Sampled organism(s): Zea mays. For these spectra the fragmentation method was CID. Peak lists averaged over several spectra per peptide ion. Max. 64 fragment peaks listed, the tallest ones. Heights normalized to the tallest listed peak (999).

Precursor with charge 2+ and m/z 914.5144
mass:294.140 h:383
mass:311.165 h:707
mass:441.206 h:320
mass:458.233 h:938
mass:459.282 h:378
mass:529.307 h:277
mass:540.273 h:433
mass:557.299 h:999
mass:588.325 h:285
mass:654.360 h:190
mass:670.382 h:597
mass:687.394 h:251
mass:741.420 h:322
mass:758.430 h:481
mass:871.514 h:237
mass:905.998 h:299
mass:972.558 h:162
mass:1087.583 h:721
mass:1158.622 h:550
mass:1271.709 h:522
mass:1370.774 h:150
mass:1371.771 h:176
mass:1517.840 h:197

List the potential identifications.
NPVFVLADTLAVEALQK
Confidence: 99%
Runners-up: none close

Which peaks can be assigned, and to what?
ion	m/z
y4	459.282
y5	588.325
y6	687.394
y7	758.430
y8	871.514
y9	972.558
y10	1087.583
y11	1158.622
y12	1271.709
y13	1370.774
y14	1517.840
b3	311.165
b4	458.233
b5	557.299
b6	670.382
b7	741.420
b3-NH3	294.140
b4-NH3	441.206
b5-NH3	540.273
a5	529.307
parent-NH3²⁺	905.998
y13 13C	1371.771

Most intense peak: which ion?
The identity of the m/z 557.299 peak is b5: the first 5 residues (NPVFV), charge 1+.

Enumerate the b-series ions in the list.
b3, b4, b5, b6 and b7.

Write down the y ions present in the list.
y4, y5, y6, y7, y8, y9, y10, y11, y12, y13 and y14.

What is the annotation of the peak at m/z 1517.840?
m/z 1517.840 corresponds to y14, i.e. the last 14 residues (FVLADTLAVEALQK), charge 1+.